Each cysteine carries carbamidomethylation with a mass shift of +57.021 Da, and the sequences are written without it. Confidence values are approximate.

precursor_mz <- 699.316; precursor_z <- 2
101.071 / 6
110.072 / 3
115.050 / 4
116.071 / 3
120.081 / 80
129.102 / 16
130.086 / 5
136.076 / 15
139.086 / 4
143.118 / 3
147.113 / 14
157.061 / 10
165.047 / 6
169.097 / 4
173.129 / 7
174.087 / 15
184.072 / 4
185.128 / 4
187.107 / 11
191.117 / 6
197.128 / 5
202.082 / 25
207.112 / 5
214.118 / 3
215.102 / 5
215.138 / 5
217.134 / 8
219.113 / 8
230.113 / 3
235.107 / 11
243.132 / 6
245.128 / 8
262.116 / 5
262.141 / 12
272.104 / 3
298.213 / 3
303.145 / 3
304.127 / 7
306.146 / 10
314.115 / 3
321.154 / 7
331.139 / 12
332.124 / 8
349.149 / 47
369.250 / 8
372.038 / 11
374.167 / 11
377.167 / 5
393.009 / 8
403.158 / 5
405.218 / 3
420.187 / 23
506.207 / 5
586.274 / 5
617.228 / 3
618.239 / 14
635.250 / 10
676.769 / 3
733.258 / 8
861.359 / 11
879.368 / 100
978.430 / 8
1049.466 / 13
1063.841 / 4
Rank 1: NSFAVPFEEDDK
ID confidence: 99%
Chemical formula: C62H88N14O23 | Intensity explained: 74% | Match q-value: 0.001 | Protein: Proteasome regulatory particle lid subunit (DASC09_044240, A0AAV5QQV5) | Observed mass: 1396.617 Da | Order taken from the database: N1-S2, P6-F7
Peak labels: 120.081 immonium F, 129.102 y1-H2O, 130.086 y1-NH3, 147.113 y1, 174.087 a2, 184.072 b2-H2O, 191.117 internal FA-CO, 197.128 internal VP, 202.082 b2, 207.112 internal SF-CO, 217.134 internal PF-CO, 219.113 internal FA, 235.107 internal SF, 245.128 internal PF, 262.141 y2, 306.146 internal SFA, 321.154 a3, 331.139 b3-H2O, 332.124 b3-NH3, 349.149 b3, 374.167 internal PFE, 377.167 y3, 403.158 b4-NH3, 420.187 b4, 506.207 y4, 618.239 internal PFEED, 635.250 y5, 861.359 y7-H2O, 879.368 y7, 978.430 y8, 1049.466 y9

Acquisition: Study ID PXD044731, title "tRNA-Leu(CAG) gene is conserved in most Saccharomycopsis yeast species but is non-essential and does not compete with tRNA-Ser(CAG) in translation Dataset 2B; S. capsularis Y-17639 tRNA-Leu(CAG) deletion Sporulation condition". Derived from Saccharomycopsis capsularis. Conditions of this sample: strain: NRRL Y-17639; genotype: tRNA-Leu(CAG) deletion; material: cells; treatment: sporulation condition; medium: YM agar; time: 24 days at 25 °C. Proteins were subjected to digestion with trypsin. Acquisition instrument: Q Exactive. Peaks come from MaxQuant's processed lists, in which most multiply charged fragments are given as 1+.